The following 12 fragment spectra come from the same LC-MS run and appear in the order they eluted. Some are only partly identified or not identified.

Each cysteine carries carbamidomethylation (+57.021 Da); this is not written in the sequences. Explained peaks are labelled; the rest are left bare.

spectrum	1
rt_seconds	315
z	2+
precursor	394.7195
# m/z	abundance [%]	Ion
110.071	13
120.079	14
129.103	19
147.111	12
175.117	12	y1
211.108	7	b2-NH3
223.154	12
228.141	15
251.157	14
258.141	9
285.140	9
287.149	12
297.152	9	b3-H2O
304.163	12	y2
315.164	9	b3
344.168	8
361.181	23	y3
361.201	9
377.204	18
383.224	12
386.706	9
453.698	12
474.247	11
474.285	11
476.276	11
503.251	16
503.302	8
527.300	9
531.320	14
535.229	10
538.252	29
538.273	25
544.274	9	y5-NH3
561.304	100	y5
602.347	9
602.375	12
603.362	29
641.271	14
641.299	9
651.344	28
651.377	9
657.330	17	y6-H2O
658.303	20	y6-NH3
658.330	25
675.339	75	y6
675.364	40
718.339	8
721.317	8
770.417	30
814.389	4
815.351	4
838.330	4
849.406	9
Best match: INSLGER (0.95)
Precursor neutral mass: 787.424 Da

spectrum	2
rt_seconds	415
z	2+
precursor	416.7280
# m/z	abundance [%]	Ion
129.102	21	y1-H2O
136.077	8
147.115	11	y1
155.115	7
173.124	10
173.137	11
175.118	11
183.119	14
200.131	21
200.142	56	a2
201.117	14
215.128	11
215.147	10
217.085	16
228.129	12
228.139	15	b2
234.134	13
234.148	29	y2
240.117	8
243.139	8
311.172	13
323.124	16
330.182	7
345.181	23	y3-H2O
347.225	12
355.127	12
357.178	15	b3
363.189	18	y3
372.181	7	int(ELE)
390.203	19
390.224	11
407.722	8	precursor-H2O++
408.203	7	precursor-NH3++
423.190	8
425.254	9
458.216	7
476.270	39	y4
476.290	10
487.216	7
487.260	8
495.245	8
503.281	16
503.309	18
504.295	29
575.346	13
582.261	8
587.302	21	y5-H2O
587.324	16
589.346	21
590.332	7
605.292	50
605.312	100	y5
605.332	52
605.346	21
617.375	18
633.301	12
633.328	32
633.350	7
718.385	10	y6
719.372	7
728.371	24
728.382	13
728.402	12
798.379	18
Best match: NIELESK (0.90)
Precursor neutral mass: 831.441 Da

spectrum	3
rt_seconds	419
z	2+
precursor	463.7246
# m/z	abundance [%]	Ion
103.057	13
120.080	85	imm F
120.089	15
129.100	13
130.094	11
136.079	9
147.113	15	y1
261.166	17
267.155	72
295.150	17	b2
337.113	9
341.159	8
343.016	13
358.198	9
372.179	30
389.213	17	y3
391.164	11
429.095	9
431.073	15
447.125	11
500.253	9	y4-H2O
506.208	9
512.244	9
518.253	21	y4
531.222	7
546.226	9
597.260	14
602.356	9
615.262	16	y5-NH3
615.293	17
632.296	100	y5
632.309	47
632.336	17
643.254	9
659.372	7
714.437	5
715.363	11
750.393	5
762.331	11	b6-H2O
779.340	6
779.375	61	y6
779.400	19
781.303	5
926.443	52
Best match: FFNEQNK (0.80); something unlisted (0.20)
Precursor neutral mass: 925.435 Da

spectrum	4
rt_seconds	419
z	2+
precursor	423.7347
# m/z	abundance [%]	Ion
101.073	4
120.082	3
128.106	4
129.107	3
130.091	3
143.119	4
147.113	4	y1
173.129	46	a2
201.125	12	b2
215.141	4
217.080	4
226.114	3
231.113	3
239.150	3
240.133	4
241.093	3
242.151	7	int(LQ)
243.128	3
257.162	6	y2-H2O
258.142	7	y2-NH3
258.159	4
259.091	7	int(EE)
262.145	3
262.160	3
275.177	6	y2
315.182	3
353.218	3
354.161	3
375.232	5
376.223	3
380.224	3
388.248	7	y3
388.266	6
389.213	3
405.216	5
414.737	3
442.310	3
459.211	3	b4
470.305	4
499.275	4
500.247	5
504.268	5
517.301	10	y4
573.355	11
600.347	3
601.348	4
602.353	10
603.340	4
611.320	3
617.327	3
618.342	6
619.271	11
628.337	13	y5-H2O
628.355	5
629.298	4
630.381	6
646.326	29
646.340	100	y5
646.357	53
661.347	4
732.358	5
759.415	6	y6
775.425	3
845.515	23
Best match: SIEELQK (0.95)
Precursor neutral mass: 845.455 Da

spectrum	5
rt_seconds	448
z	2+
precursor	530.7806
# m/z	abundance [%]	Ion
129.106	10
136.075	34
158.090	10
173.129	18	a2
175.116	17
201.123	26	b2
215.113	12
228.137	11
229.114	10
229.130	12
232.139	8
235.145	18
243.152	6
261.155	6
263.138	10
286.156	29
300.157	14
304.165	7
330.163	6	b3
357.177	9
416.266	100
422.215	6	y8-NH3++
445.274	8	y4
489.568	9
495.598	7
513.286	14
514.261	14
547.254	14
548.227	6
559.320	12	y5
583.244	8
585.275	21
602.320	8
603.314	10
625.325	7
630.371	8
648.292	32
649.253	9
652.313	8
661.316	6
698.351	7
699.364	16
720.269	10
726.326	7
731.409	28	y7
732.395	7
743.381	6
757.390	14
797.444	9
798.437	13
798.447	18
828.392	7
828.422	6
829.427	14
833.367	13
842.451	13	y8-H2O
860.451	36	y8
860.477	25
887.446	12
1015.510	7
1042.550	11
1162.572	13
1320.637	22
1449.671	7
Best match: SLETANQGLK (0.45); something unlisted (0.55)
Precursor neutral mass: 1059.547 Da

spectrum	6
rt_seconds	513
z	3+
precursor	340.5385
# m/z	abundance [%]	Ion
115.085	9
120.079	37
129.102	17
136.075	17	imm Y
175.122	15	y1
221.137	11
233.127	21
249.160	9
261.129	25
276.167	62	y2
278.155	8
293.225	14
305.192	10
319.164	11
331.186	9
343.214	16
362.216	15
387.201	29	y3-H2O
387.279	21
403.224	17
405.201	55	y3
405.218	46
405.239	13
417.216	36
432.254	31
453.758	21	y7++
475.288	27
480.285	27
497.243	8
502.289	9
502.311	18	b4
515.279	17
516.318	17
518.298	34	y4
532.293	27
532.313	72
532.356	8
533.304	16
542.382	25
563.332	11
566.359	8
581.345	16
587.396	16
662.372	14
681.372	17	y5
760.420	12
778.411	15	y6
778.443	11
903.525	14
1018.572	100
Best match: LKPYLETR (0.95)
Precursor neutral mass: 1018.594 Da

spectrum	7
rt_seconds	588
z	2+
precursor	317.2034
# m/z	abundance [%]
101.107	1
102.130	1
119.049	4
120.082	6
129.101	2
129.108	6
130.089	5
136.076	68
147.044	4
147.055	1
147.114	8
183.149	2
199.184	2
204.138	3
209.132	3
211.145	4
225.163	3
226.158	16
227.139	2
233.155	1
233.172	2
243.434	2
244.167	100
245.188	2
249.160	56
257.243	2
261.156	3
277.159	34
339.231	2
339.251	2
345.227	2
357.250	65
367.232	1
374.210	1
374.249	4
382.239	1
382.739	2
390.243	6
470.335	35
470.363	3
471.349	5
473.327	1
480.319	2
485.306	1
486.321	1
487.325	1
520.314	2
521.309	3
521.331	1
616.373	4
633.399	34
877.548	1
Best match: no peptide assigned
Precursor neutral mass: 632.392 Da

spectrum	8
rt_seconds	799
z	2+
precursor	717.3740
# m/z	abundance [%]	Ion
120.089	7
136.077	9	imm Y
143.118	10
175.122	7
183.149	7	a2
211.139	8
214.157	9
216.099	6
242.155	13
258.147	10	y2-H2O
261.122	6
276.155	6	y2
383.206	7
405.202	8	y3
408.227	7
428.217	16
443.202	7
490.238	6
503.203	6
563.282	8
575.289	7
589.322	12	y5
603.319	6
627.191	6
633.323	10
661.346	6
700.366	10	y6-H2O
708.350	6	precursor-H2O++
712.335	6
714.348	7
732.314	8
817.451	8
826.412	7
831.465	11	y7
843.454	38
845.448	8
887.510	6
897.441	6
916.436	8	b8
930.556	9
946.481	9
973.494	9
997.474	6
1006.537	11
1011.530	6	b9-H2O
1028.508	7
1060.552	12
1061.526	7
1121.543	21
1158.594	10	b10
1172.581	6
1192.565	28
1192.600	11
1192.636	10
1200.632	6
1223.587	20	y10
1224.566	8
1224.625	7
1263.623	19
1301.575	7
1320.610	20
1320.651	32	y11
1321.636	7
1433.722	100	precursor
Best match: IPYDNIEALEEK (0.70); something unlisted (0.30)
Precursor neutral mass: 1432.733 Da

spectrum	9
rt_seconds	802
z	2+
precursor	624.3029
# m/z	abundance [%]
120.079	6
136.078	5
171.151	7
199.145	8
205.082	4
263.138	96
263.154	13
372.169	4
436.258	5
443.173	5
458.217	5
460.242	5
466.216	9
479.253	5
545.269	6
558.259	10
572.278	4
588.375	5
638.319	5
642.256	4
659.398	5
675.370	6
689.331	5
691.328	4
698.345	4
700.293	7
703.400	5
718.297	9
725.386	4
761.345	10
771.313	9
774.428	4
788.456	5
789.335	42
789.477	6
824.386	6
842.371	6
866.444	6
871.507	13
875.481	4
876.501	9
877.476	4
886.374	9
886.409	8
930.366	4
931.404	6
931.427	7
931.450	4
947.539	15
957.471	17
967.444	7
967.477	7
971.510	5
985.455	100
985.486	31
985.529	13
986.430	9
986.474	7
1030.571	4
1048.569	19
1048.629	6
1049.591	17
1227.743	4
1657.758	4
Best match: no confident match
Precursor neutral mass: 1246.591 Da

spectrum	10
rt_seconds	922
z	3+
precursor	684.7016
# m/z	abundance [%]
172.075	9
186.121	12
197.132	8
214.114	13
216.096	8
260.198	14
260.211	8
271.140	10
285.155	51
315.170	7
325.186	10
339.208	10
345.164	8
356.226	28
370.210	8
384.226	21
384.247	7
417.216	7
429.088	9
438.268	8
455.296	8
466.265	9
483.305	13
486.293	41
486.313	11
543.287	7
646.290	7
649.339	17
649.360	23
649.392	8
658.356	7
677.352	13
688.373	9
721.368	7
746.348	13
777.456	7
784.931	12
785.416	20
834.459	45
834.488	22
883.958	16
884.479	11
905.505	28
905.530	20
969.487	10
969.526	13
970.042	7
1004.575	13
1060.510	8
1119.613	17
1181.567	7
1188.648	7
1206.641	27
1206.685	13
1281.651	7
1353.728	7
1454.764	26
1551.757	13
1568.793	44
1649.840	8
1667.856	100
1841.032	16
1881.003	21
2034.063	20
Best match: unassigned
Precursor neutral mass: 2051.083 Da

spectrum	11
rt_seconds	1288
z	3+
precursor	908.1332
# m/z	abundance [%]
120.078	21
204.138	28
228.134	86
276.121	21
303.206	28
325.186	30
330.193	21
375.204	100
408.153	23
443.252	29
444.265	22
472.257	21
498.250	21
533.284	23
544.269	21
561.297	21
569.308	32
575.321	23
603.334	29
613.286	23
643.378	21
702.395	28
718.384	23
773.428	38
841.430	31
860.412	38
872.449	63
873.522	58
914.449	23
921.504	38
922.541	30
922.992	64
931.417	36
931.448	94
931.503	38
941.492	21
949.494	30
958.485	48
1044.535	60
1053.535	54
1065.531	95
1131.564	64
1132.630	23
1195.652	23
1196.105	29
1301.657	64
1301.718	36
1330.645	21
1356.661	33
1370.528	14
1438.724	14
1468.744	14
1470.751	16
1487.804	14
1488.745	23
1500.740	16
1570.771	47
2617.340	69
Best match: none found
Precursor neutral mass: 2721.378 Da

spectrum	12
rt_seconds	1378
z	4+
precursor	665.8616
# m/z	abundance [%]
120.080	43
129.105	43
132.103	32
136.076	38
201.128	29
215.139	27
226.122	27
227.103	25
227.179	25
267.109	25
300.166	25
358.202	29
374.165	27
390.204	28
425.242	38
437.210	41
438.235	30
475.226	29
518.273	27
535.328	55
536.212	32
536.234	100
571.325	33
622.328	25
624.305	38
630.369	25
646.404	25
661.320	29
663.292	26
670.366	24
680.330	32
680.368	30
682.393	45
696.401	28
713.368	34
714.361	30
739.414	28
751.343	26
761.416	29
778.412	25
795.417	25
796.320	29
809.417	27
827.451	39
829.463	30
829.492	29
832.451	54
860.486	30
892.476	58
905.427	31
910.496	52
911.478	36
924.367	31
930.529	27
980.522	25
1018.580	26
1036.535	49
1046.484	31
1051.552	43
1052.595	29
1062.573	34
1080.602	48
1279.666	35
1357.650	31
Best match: unknown
Precursor neutral mass: 2659.417 Da

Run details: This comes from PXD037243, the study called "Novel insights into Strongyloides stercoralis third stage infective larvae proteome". Origin (species): Strongyloides stercoralis. The study characterises the proteome of Strongyloides stercoralis infective third-stage larvae (iL3) cultured from the stool of an infected person. Identified proteins were annotated by GO and InterPro terms and screened for low homology and predicted B-cell epitopes to propose serodiagnostic candidates. There is no comparison between conditions. The protease used was trypsin. Instrument = TripleTOF 5600.